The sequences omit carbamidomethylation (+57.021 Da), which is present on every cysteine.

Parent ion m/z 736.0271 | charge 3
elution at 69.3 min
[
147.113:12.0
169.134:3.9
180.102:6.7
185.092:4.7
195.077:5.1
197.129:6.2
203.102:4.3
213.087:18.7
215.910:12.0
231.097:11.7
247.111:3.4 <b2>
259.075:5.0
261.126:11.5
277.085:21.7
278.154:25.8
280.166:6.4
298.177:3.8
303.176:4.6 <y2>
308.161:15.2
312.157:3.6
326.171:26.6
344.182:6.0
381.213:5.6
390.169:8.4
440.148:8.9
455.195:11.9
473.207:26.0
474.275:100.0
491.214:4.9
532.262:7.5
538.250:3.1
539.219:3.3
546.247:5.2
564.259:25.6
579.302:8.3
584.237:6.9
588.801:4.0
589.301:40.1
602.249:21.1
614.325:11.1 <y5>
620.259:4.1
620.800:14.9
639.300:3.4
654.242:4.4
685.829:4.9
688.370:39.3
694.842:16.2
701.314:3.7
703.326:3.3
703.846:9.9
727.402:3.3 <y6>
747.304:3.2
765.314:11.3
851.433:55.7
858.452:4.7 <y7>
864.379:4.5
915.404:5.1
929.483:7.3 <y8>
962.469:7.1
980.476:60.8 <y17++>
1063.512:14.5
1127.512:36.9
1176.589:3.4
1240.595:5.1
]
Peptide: VM(ox)VATQEQM(ox)NLAMLPVDQR (prob. 90%)
Molecular formula: C91H156N26O31S3 | Precursor mass error: +0.1 ppm | Explained intensity: 11% | Bonds covered: 6 of 18 | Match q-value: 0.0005 | Protein match: NADH dehydrogenase [ubiquinone] 1 beta subcomplex subunit 7 (ndufb7, Q6P6E5) | Position in protein: 38-56 | Stretches of unproven order: V1-M2, V3-L11, P15-D17, Q18-R19
Likely also present: ETIM(ox)EYVDPVMK (2+, m/z 735.85): y1 147.113, b2 231.097, y2 278.154, b3 344.182, y4 474.275, b4 491.214, y5 589.301, b5 620.259, y6 688.370, y7 851.433, y9 1127.512, y10 1240.595

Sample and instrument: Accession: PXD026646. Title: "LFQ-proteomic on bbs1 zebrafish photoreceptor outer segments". Organism of origin: Danio rerio. Sample conditions: material: photoreceptor outer segments (retina); genotype: bbs1 knockout; time: adult, 5 months; extract: sucrose gradient enriched outer segments. Proteins were proteolysed with trypsin. Fragmentation: HCD; instrument: Q Exactive HF.